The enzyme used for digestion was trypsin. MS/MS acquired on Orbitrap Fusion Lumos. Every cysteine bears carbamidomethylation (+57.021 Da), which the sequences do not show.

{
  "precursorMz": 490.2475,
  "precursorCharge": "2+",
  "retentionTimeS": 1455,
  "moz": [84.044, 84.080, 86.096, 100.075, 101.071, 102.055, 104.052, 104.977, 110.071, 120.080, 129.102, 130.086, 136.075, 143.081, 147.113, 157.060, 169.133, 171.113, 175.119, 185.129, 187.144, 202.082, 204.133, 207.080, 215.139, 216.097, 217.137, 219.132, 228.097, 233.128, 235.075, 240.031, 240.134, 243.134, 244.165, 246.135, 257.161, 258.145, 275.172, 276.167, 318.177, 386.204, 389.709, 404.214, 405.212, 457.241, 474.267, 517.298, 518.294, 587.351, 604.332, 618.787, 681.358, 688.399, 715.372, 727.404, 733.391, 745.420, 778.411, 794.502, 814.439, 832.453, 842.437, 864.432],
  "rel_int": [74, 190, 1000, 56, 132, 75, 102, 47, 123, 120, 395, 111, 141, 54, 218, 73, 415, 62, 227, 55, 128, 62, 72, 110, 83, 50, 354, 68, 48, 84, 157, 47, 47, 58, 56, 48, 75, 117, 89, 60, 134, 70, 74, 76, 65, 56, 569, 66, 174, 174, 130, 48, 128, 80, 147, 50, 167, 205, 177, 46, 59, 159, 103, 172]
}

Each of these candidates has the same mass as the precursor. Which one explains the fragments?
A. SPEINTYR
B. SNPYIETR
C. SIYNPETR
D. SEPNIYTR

B
Matching b and y ions: 1 for A, 8 for B, 3 for C and 2 for D.

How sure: 0.99
Fragment matches:
175.119,y1
276.167,y2
405.212,y3
518.294,y4
681.358,y5
778.411,y6
389.709,y6(2+)
202.082,b2
84.044,imm(E-H2O)
86.096,imm(L/I)
102.055,imm(E)
136.075,imm(Y)